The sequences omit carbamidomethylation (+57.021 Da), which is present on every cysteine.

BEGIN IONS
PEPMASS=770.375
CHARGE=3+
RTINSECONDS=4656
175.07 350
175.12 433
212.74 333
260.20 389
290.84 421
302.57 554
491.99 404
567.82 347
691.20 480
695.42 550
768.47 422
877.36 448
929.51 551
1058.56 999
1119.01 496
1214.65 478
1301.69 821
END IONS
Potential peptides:
1. SSGSGTMSDVVSGVEYAVQAHIK, fairly confident
Share of listed intensity explained: 49%
Bond coverage: 7 of 22
Protein's organism: Aspergillus brasiliensis
Precursor neutral mass: 2308.103 Da
Order not shown by the fragments: G3-V11, G13-V14, Y16-A17, V18-H21, I22-K23
Ions assigned: 175.07 [b2], 260.20 [y2], 695.42 [y6], 929.51 [y8], 1058.56 [y9], 1214.65 [y11], 1301.69 [y12]

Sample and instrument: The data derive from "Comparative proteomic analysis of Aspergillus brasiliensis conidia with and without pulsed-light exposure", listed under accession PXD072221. The analysed material came from Aspergillus brasiliensis CBS 101740. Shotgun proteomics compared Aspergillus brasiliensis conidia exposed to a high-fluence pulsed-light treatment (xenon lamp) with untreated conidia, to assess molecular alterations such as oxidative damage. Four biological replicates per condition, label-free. Recorded for this sample: strain: CBS 101740; material: conidia; treatment: pulsed light; dose: 1.24 J/cm2. Proteolysis was carried out with trypsin. The peptides were measured on Q Exactive HF.